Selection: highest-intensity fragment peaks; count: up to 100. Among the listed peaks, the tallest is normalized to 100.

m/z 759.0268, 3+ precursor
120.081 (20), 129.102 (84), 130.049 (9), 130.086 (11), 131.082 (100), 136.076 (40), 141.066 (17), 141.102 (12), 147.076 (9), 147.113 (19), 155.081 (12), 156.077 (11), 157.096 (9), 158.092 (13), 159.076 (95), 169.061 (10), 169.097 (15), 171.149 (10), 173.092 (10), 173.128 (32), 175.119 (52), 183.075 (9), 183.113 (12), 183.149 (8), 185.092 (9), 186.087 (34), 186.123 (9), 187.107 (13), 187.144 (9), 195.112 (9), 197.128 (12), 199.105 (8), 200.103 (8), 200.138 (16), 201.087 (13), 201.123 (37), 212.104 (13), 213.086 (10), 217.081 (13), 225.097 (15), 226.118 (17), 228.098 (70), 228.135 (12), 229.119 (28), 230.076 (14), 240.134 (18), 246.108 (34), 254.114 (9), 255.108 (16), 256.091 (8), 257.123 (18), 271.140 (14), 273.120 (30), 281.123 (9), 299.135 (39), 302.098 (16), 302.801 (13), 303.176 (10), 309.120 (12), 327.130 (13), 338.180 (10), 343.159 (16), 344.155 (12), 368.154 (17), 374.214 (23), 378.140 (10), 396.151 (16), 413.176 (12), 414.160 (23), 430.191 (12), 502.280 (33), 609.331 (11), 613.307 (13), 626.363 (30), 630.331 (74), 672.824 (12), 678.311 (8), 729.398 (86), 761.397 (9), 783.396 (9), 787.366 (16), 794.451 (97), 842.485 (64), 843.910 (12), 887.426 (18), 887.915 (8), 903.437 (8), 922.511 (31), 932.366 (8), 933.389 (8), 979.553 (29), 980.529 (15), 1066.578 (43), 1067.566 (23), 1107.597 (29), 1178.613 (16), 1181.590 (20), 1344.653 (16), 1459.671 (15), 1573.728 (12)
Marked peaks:
| m/z | ion |
|---|---|
| 175.119 | y1 |
| 303.176 | y2 |
| 374.214 | y3 |
| 502.280 | y4 |
| 630.331 | y5 |
| 729.398 | y6 |
| 842.485 | y7 |
| 979.553 | y8 |
| 1066.578 | y9 |
| 1181.590 | y10 |
| 1344.653 | y11 |
| 672.824 | y11²⁺ |
| 1459.671 | y12 |
| 1573.728 | y13 |
| 787.366 | y13²⁺ |
| 843.910 | y14²⁺ |
| 887.426 | y15²⁺ |
| 159.076 | b2 |
| 246.108 | b3 |
| 158.092 | y1-NH3 |
| 613.307 | y5-NH3 |
| 141.066 | b2-H2O |
| 228.098 | b3-H2O |
| 299.135 | b4-H2O |
| 413.176 | b5-H2O |
| 414.160 | b5-NH3 |
| 131.082 | a2 |
| 173.128 | internal SL-CO |
| 183.113 | internal SL-H2O |
| 186.087 | internal AN |
| 200.103 | internal QA |
| 200.138 | internal LN-CO |
| 201.123 | internal SL |
| 225.097 | internal SH |
| 228.135 | internal LN |
| 230.076 | internal ND |
| 255.108 | internal SAN-H2O |
| 257.123 | internal QQ |
| 273.120 | internal SAN |
| 338.180 | internal SHL |
| 343.159 | internal LND |
| 344.155 | internal ASAN |
| 430.191 | internal SLND |
| 136.076 | Imm-Y |
Peptide call: SASANASLNDYDSHLVQQAQR
Probability: 0.99
Runners-up: none in contention
Modified residues: none | Chemical formula: C93H147N31O36 | Precursor mass error: -1.7 ppm | Share of listed intensity explained: 59% | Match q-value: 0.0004 | Neutral mass: 2274.059 Da | Order not shown by the fragments: S1-A2, A4-A6

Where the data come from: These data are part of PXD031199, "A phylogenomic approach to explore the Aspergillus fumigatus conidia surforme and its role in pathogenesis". Experimental condition: material: conidial surface peptides (trypsin shaving); medium: potato dextrose agar. Enzyme: trypsin. The instrument in this experiment was Q Exactive HF.